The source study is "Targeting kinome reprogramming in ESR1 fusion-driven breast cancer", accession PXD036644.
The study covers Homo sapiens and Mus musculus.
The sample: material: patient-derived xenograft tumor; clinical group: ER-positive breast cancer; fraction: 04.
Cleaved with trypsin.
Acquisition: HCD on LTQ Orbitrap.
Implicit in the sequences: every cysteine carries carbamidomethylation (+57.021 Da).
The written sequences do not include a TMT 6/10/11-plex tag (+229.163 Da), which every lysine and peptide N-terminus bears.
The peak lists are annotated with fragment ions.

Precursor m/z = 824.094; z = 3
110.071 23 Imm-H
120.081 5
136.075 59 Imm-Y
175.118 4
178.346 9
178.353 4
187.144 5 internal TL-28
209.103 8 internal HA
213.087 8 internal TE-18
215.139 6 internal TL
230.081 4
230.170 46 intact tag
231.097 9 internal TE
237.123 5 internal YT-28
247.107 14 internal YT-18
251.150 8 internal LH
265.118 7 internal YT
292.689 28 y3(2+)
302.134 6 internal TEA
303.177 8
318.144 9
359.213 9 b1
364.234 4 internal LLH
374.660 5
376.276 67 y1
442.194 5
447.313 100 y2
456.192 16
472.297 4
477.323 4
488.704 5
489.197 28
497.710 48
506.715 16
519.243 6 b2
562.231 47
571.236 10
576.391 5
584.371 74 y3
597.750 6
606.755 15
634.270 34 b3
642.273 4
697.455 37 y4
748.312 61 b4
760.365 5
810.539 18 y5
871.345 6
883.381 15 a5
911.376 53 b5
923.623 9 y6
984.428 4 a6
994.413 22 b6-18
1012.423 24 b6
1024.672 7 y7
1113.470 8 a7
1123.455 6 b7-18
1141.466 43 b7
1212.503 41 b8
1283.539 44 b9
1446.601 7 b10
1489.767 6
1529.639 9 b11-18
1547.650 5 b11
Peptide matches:
#1 ECDNYTEAAYTLLLHAK [99%]
Modifications: only the fixed ones | Elemental formula: C104[13C]8H174N24[15N]2O34S | Explained intensity: 77% | Backbone bonds with an ion: 16 of 16 | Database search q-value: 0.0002 | Neutral mass: 2469.260 Da | Order not shown by the fragments: none